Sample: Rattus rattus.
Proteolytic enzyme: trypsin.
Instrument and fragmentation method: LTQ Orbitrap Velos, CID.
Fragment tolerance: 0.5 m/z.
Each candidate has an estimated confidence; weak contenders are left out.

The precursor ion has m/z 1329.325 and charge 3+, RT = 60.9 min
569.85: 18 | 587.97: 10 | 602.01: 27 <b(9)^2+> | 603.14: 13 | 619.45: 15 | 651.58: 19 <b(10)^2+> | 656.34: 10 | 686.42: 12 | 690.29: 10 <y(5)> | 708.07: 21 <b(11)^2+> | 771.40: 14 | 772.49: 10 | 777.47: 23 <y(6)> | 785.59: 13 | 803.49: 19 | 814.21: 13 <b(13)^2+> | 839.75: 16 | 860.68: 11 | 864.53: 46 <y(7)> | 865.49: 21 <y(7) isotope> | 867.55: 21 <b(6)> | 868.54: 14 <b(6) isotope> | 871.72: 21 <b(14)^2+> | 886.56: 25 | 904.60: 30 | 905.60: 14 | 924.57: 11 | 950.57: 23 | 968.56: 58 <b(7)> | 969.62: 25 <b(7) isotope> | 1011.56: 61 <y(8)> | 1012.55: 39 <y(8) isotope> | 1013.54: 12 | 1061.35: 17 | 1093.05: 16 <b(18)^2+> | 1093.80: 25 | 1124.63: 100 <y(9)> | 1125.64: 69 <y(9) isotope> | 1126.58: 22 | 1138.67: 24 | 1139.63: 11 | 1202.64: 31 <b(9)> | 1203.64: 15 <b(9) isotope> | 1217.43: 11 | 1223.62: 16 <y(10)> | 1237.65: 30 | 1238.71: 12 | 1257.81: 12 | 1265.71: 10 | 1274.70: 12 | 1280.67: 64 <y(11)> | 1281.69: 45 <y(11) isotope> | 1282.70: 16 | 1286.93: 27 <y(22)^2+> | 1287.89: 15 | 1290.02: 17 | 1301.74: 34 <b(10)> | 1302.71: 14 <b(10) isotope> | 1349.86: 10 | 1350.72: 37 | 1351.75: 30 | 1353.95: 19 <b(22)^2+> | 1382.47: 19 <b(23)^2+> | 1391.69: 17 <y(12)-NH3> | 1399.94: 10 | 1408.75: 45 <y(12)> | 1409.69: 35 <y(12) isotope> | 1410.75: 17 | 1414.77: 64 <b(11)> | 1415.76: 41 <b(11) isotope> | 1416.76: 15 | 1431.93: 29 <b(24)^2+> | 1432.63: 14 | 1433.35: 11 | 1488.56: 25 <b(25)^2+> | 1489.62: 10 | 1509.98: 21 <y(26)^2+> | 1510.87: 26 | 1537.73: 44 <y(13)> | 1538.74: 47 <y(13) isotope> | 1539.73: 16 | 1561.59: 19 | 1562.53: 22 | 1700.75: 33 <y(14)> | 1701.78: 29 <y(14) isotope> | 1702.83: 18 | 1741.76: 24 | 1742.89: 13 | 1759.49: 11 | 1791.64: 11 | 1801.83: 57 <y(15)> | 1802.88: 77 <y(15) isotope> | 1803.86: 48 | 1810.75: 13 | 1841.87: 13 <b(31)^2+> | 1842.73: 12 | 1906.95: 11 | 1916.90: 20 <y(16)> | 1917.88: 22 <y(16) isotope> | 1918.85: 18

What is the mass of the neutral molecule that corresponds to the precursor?
From (m/z − 1.00728) × 3 we get 3984.953 Da.

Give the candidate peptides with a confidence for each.
[+304.2054]-TGGM[+15.9949]TVTPHVLPDDSQLDTYEQGVLFSSLC[+57.0215]LER (prob. 90%)